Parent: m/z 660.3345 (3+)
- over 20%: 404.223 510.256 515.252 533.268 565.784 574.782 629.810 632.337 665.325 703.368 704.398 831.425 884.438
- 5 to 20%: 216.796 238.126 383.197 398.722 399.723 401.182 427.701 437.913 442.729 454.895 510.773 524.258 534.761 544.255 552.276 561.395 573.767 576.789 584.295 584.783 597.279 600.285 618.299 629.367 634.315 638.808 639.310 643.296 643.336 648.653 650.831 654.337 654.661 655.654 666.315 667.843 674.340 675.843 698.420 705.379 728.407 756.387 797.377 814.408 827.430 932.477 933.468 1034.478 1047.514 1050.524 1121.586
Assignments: y4 = 404.223, y5 = 533.268, y6 = 632.337, y7 = 703.368, y8 = 831.425, y9 = 932.477, y15 3+ = 584.295, y16 2+ = 933.468, b6 = 756.387, b7 = 884.438, b7 2+ = 442.729, b8 = 1047.514, b8 2+ = 524.258, b9 2+ = 574.782, b10 2+ = 638.808, b11 2+ = 674.340, y5-H2O = 515.252, y8-NH3 = 814.408, b9-H2O 2+ = 565.784, b10-H2O 2+ = 629.810, b11-H2O 2+ = 665.325, prec-H2O 3+ = 654.337, prec-NH3 3+ = 654.661, b10 2+ iso1 = 639.310
Candidates: {"IDERLEQYTQAVETAGR": "99%"}
Chemical formula: C83H135N25O31; Calculated monoisotopic mass: 1977.9756 Da; Explained intensity: 56%; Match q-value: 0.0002; Neutral mass: 1977.982 Da; Order taken from the database: E3-E6, T14-R17

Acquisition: Taxonomy: Ovis aries. Protease for the digest: trypsin. Mass spectrometer used: timsTOF Pro.